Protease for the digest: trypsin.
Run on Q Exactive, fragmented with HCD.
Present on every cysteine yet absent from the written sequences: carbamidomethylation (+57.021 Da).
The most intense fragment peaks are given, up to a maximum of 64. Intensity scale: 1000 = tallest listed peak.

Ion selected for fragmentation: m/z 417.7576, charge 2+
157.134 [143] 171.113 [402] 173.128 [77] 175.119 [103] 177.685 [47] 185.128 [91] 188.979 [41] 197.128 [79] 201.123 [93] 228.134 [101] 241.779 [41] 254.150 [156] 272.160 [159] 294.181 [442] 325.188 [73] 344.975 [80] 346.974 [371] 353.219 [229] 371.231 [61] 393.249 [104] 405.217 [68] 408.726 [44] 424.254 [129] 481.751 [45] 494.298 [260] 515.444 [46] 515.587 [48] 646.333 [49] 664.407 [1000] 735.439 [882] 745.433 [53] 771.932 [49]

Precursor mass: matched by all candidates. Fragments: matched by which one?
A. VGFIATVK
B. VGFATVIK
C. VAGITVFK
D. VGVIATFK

Option C, VAGITVFK.

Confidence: secure, 99%
Ions assigned: 294.181 y2, 393.249 y3, 494.298 y4, 664.407 y6, 735.439 y7, 171.113 b2, 228.134 b3, 424.254 b5-H2O, 173.128 int. TV-CO, 201.123 int. TV, 254.150 int. GIT-H2O, 272.160 int. GIT, 371.231 int. GITV